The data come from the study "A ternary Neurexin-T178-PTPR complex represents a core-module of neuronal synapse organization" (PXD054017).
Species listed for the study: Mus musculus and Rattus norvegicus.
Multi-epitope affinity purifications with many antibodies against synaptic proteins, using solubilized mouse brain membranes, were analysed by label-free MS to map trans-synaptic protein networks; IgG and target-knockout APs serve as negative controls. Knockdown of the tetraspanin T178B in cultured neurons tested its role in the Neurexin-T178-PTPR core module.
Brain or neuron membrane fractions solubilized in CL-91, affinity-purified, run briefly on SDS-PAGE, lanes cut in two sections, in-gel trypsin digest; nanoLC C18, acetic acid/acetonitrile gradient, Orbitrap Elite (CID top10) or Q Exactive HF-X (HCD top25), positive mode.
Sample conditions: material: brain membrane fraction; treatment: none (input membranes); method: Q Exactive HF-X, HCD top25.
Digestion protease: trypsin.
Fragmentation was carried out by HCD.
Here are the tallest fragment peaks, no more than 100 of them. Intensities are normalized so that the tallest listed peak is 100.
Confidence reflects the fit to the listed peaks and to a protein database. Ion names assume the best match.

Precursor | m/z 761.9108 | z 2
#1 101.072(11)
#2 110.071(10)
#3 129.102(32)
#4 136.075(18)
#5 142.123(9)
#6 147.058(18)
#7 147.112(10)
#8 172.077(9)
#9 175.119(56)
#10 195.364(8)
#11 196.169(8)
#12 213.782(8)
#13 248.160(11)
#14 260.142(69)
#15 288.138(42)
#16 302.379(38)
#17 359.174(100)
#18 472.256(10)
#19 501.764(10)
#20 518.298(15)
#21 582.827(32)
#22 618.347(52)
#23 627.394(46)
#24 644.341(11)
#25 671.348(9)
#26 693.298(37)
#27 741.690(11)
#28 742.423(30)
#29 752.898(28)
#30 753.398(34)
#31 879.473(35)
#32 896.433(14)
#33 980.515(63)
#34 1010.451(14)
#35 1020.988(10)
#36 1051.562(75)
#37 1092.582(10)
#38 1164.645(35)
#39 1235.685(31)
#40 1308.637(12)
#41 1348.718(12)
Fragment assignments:
mz,ion
175.12,y1 +R
627.39,y5
742.42,y6 +D
879.47,y7 +H
980.52,y8 +T
1051.56,y9 +A
1164.65,y10 +L
582.83,y10^2
1235.69,y11 +A
618.35,y11^2
288.14,b2 +C(pam)L
359.17,b3 +A
472.26,b4 +L
644.34,b6 +AT
896.43,b8 +HD
1348.72,b12
147.06,a1
260.14,a2
752.90,precursor-H2O^2
753.40,precursor-NH3^2
110.07,imm H
Best match: C(pam)LALATHDNPLKR (70%)